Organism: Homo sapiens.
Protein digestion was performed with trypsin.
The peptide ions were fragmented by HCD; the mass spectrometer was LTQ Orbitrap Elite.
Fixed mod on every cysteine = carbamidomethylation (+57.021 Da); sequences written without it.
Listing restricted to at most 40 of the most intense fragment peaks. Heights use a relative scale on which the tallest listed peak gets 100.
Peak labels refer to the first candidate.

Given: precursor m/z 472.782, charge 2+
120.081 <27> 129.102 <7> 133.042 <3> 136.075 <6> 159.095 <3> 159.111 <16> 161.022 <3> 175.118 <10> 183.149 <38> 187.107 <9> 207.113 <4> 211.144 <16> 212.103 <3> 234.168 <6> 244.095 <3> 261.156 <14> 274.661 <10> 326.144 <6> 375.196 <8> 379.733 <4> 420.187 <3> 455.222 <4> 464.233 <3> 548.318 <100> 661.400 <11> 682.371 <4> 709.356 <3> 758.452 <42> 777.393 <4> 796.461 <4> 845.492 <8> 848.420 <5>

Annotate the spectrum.
y1 +R = 175.12; y4 +PYL = 548.32; y4++ = 274.66; y5 +L = 661.40; y6 +P = 758.45; y6++ = 379.73; y7 +S = 845.49; b2 +VS = 187.11; a2 = 159.11; int(PL-CO) = 183.15; int(PL) = 211.14; imm(Y) = 136.08

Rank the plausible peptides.
VSPLPYLR, 0.99

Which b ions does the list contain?
b2.

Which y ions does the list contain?
y1, y4, y5, y6 and y7.

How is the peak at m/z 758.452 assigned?
At m/z 758.452 the ion is y6, which denotes the last 6 residues (PLPYLR), charge 1+.

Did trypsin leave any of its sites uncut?
There are none.